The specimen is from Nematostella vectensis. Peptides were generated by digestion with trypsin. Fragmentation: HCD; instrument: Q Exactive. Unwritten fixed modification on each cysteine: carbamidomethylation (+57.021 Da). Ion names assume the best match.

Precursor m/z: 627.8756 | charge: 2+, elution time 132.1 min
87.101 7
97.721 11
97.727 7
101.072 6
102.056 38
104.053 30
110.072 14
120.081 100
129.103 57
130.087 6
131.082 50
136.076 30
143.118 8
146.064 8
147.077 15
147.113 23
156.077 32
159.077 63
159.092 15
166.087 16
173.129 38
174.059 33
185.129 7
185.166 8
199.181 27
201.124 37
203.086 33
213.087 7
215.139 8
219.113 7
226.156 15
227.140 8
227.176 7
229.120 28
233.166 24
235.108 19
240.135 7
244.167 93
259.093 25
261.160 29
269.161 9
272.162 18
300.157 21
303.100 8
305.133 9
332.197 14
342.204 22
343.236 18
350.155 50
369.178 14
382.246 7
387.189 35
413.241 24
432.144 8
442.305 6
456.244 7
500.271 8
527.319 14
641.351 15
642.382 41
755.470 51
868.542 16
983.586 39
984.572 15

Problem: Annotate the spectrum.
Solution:
147.113  y1
244.167  y2
343.236  y3
442.305  y4
642.382  y6
755.470  y7
868.542  y8
983.586  y9
159.077  b2
272.162  b3
387.189  b4
500.271  b5
129.103  y1-H2O
130.087  y1-NH3
226.156  y2-H2O
227.140  y2-NH3
369.178  b4-H2O
131.082  a2
300.157  internal ALD
342.204  internal LDI
413.241  internal ALDI
102.056  E immonium

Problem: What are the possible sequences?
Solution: {"SALDILAEVVPK": "99%"}

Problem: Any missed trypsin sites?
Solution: No.

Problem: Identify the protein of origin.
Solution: K Homology domain-containing protein (NEMVEDRAFT_v1g170326, A7SGC0), residues 106 to 117.